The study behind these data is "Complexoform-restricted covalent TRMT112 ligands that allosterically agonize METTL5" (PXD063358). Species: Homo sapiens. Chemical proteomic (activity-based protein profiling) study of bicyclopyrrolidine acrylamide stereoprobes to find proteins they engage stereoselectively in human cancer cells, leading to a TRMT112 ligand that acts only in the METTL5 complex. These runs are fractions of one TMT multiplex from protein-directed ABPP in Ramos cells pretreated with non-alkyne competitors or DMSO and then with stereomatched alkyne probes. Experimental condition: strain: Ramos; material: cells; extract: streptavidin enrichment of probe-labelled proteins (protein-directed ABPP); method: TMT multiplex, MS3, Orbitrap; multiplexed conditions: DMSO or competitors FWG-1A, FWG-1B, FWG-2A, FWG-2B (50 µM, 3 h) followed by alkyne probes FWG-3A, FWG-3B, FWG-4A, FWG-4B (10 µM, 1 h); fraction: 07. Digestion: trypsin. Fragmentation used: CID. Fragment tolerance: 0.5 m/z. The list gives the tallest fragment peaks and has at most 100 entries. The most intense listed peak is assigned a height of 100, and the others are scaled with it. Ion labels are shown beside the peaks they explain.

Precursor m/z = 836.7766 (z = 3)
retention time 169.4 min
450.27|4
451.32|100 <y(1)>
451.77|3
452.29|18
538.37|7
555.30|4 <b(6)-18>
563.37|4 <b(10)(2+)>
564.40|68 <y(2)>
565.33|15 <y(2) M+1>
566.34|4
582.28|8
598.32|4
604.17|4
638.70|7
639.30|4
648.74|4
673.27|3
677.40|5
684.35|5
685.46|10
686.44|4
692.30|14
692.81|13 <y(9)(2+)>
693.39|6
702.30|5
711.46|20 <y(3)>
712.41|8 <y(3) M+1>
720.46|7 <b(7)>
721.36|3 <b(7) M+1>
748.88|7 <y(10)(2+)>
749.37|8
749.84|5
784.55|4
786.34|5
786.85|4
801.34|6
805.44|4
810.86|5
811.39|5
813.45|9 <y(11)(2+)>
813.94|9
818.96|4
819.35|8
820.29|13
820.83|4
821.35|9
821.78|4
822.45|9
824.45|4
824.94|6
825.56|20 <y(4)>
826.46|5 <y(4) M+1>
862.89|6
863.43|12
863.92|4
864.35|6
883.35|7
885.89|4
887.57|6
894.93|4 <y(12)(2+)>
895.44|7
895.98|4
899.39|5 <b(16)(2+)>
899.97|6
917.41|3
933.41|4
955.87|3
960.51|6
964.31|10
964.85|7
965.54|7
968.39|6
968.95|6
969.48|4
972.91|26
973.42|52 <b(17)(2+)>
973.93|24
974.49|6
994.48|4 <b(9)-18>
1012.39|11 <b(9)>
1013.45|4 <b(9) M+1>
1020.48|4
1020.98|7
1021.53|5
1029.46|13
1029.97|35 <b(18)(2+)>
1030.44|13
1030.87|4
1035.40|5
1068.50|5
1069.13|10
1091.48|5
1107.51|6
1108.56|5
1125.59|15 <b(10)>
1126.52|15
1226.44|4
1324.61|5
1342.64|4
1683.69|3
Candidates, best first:
1. STAISLFYELSENDLNFIK(tmtpro): near certain, 99%
Mods: a TMTpro tag on K19
Error: -1.6 ppm
Cleavages seen: 8 of 18
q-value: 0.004
From protein: Elongation factor 2 (EEF2, P13639)
Position in protein: 72-90
Precursor neutral mass: 2507.308 Da
Order not fixed by the main ion series: S1-F7, S11-L15